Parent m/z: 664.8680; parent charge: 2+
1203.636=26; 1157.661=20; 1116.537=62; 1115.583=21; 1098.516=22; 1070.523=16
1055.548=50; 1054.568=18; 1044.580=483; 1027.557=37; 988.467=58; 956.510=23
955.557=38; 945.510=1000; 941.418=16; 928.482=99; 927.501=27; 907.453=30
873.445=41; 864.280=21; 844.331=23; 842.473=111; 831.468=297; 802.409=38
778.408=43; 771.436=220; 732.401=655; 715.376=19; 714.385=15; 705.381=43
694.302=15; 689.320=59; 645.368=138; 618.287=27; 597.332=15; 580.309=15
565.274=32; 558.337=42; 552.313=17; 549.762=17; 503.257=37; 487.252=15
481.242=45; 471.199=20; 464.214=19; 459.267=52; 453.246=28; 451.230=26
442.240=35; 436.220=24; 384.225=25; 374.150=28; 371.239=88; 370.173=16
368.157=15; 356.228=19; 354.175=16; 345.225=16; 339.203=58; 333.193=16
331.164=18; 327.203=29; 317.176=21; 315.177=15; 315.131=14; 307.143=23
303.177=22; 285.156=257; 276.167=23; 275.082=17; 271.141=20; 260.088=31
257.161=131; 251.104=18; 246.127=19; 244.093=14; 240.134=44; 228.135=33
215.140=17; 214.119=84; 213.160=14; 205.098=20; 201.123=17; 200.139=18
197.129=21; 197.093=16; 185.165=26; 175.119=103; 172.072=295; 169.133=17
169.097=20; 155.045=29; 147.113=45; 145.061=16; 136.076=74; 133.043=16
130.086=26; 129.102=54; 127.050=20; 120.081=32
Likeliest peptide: GNIVNVSSVNGIR
Estimated confidence: 99%
Error: +0.5 ppm
Bonds covered: 10 of 12
From protein: Ketoreductase domain-containing protein (g.18729, A0A1B6GU46)
Protein positions: 133-145
Measured neutral mass: 1327.721 Da
Identified fragments: y1 175.119 | y3 345.225 | y4 459.267 | y5 558.337 | y6 645.368 | y7 732.401 | y8 831.468 | y9 945.510 | y10 1044.580 | y11 1157.661 | b2 172.072 | b3 285.156 | b4 384.225 | b6 597.332 | y4-NH3 442.240 | y7-H2O 714.385 | y7-NH3 715.376 | y9-H2O 927.501 | y9-NH3 928.482 | y10-NH3 1027.557 | b2-NH3 155.045 | b5-NH3 481.242 | b6-NH3 580.309 | a3 257.161 | a4 356.228 | int IV-CO 185.165 | int NI-CO 200.139 | int IV 213.160 | int NI 228.135 | int VNG 271.141 | int NIV 327.203
Looks chimeric with: VNC[+57.0215]LAPGIVETR (2+, m/z 664.85): b2 214.119 | y2 276.167 | b3 374.150 | y7 771.436 | y8 842.473 | y9 955.557 | y10 1115.583

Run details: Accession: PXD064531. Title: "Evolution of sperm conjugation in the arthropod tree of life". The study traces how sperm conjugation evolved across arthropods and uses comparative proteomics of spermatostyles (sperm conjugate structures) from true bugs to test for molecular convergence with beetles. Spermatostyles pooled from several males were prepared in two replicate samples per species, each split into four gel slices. Conditions of this sample: organism: Cuerna striata; material: spermatostyles (pooled from several males); extract: SDS-PAGE gel slice, in-gel tryptic digest; fraction: gel slice 4. The protease here was trypsin. What were the spectra measured on? Orbitrap Fusion Lumos.